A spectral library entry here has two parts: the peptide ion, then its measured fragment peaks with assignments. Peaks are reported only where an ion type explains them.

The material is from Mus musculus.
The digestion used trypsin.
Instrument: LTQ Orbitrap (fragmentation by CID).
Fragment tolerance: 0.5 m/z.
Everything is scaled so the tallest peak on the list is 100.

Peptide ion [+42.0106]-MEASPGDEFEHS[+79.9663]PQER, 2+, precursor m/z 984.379
> 529.23 [11] [y(4)]
> 656.92 [2] [y(11)-H3PO4^2]
> 678.30 [3] [y(5)-H2O]
> 696.32 [4] [y(5)]
> 705.62 [19] [y(11)^2 or y(12)-H3PO4^2]
> 735.34 [5] [y(6)-H3PO4]
> 736.39 [2] [y(6)-H3PO4 13C]
> 748.92 [5] [y(13)-H3PO4^2]
> 754.48 [30] [y(12)^2]
> 833.26 [8] [y(6)]
> 935.51 [100] [prec-H3PO4^2]
> 1109.40 [3] [y(8)]
> 1140.35 [2] [y(9)-H3PO4]
> 1220.39 [4] [y(9)-H2O]
> 1238.32 [2] [y(9)]
> 1272.46 [4] [b(11)]
> 1273.44 [3] [b(11) 13C]
> 1341.28 [8] [b(12)-H3PO4]
> 1342.24 [5] [b(12)-H3PO4 13C]
> 1409.54 [4] [y(12)-H3PO4]
> 1439.29 [4] [b(12)]
> 1440.12 [2] [b(12) 13C]
> 1507.55 [5] [y(12)]
> 1793.52 [3] [b(15)]
Certainty: almost certain

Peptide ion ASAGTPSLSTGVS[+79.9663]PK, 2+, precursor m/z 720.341
> 370.12 [16] [b(5)-H2O]
> 388.18 [10] [b(5)]
> 411.12 [8] [y(3)]
> 526.78 [4] [y(10)^2]
> 554.19 [2] [b(7)-H2O]
> 596.92 [11] [y(12)-H2O^2]
> 605.68 [3] [y(12)^2]
> 632.32 [14] [y(13)-H2O^2]
> 641.31 [4] [y(13)^2]
> 667.31 [7] [b(8)-H2O]
> 671.49 [24] [prec-H3PO4^2]
> 685.21 [3] [b(8)]
> 711.35 [81] [prec-H2O^2]
> 755.28 [8] [y(7)]
> 756.42 [2] [y(7) 13C]
> 868.48 [3] [y(8)]
> 954.39 [4] [y(10)-H3PO4]
> 955.47 [4] [y(9)]
> 1011.49 [4] [b(12)-H2O]
> 1029.39 [3] [b(12)]
> 1052.35 [100] [y(10)]
> 1053.43 [14] [y(10) 13C]
Certainty: almost certain

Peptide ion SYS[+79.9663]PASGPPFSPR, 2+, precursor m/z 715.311
> 272.17 [2] [y(2)]
> 359.17 [3] [y(3)]
> 541.32 [18] [y(11)-H3PO4^2]
> 575.02 [6] [b(6)-H3PO4]
> 590.27 [7] [y(11)^2]
> 632.31 [6] [b(7)-H3PO4]
> 666.09 [100] [prec-H3PO4^2]
> 682.38 [3] [y(6)-H2O]
> 700.36 [11] [y(6)]
> 701.47 [2] [y(6) 13C]
> 706.02 [36] [prec-H2O^2]
> 729.35 [2] [b(8)-H3PO4]
> 757.35 [16] [y(7)]
> 758.31 [4] [y(7) 13C]
> 844.31 [9] [y(8)]
> 973.23 [3] [b(10)-H3PO4]
> 1012.46 [14] [y(10)]
> 1013.52 [3] [y(10) 13C]
> 1071.24 [3] [b(10)]
Certainty: almost certain